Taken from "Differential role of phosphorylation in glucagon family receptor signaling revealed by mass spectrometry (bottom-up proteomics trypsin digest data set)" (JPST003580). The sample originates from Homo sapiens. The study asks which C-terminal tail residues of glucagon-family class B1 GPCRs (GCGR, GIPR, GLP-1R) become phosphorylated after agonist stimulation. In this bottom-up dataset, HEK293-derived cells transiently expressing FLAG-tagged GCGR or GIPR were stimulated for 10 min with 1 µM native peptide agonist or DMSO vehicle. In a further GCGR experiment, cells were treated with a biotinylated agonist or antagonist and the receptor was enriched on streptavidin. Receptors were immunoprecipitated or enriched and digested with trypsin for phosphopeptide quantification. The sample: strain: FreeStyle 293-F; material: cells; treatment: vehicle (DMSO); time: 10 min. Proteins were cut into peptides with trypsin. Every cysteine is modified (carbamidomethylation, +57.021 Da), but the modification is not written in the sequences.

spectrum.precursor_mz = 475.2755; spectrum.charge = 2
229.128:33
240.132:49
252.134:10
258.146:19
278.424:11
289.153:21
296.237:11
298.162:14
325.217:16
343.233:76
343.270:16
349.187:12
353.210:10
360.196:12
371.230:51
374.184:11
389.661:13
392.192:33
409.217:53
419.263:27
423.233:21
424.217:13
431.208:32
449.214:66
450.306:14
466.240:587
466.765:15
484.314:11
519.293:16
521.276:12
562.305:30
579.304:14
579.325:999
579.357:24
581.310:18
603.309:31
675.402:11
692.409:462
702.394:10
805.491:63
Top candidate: GSLIIGYAR
P(correct): 0.99
Alternatives: none close
Precursor mass error: -3.0 ppm
Share of listed intensity explained: 86%
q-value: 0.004
Explained peaks: 229.128 y2-NH3, 240.132 b3-H2O, 258.146 b3, 343.233 a4, 371.230 b4, 392.192 y3-NH3, 409.217 y3, 449.214 y4-NH3, 466.240 y4, 466.765 parent-NH3(2+), 484.314 b5, 562.305 y5-NH3, 579.325 y5, 692.409 y6, 805.491 y7